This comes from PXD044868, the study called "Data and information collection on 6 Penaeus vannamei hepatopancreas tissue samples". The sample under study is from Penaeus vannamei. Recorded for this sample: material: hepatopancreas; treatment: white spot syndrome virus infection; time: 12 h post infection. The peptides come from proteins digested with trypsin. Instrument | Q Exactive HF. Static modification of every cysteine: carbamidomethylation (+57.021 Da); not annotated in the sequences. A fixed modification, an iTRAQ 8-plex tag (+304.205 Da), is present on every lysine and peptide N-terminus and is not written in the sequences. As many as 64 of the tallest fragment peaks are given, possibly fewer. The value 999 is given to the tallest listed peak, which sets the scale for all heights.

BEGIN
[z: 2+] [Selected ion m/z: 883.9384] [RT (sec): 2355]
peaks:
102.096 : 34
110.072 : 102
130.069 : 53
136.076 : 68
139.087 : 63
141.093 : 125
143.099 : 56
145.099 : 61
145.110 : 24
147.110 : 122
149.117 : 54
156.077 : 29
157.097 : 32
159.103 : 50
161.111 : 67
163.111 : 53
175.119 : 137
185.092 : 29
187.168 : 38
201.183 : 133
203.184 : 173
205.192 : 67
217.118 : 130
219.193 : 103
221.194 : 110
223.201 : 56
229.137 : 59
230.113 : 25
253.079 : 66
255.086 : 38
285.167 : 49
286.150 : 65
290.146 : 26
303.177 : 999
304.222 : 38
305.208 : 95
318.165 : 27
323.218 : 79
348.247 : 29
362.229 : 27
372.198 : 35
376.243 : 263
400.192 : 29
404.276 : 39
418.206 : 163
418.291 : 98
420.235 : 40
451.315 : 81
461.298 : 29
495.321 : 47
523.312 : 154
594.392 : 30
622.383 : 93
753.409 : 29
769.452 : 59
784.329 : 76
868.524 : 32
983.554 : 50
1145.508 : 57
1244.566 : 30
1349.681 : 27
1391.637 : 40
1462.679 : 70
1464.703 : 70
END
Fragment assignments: y1+ at 175.12, y2+ at 303.18, y3+ at 418.21, y6+ at 784.33, y9+ at 1145.51, y10+ at 1244.57, y11+ at 1391.64, b1+ at 376.24, b2+ at 523.31, b3+ at 622.38, b4+ at 769.45, b5+ at 868.52, b6+ at 983.55, b9+ at 1349.68, b10+ at 1464.70, y2-H2O+ at 285.17, y2-NH3+ at 286.15, y3-H2O+ at 400.19, a2+ at 495.32, a3+ at 594.39, imm. H at 110.07
Peptide matches:
  AFVFVDNHDN(deam)QR (very strong)
PTMs: deamidation on N10; Formula: C71[13C]7H115N22[15N]O24; Calculated mass: 1765.8691 Da; Precursor error: -3.8 ppm; Bond coverage: 9 of 11; Precursor neutral mass: 1765.862 Da; Residues the ladder does not order: N7-D9